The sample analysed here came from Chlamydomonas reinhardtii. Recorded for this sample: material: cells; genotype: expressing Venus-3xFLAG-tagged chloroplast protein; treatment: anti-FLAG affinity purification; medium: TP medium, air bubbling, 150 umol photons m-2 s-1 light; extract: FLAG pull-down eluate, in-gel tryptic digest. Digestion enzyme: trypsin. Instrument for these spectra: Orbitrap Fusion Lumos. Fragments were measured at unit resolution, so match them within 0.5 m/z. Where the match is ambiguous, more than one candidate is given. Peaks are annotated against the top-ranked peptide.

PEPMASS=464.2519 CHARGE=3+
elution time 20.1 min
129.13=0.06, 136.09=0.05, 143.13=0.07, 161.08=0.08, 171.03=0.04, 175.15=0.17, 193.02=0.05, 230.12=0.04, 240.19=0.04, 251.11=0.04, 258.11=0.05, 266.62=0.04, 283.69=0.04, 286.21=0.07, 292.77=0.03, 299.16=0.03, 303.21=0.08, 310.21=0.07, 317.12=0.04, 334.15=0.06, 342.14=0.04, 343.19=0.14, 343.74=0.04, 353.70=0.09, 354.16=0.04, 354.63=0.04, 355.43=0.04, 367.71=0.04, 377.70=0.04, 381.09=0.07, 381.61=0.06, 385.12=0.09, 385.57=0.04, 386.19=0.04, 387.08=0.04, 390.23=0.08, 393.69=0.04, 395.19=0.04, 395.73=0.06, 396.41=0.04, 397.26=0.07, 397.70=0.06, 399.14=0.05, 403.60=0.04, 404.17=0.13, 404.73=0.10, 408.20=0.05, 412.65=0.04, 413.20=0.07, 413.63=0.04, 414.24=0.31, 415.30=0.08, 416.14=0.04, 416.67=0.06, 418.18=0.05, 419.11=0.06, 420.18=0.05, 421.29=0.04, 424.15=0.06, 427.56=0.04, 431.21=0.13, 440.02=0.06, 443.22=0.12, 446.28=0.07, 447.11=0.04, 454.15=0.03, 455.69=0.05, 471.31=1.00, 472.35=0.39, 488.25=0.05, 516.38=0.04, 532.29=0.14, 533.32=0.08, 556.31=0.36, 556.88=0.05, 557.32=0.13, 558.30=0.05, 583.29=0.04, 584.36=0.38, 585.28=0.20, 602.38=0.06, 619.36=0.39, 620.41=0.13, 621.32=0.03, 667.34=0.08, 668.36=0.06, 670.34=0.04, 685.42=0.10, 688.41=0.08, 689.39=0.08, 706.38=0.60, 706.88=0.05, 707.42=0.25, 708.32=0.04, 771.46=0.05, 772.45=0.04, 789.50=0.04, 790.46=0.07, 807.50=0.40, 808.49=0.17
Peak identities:
175.15	y1 +R
303.21	y2 +K
431.21	y3 +Q
532.29	y4 +T
619.36	y5 +S
706.38	y6 +S
353.70	y6++
807.50	y7 +T
404.17	y7++
299.16	b3 +RAA
414.24	b4 +D
471.31	b5 +G
584.36	b6 +I
685.42	b7 +T
343.19	b7++
689.39	y6-NH3
129.13	a1
443.22	a5
415.30	b4 isotope
472.35	b5 isotope
585.28	b6 isotope
620.41	y5 isotope
808.49	y7 isotope
Proposed sequence: RAADGITSSTQKR (confidence 99%)
Elemental formula: C55H99N21O21
Share of listed intensity explained: 54%
Cleavages seen: 10 of 12
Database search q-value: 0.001
Source protein: Ocp3 (OCP3, B0F9V8)
Protein positions: 321-333
Organism: Chlamydomonas reinhardtii
Precursor neutral mass: 1389.734 Da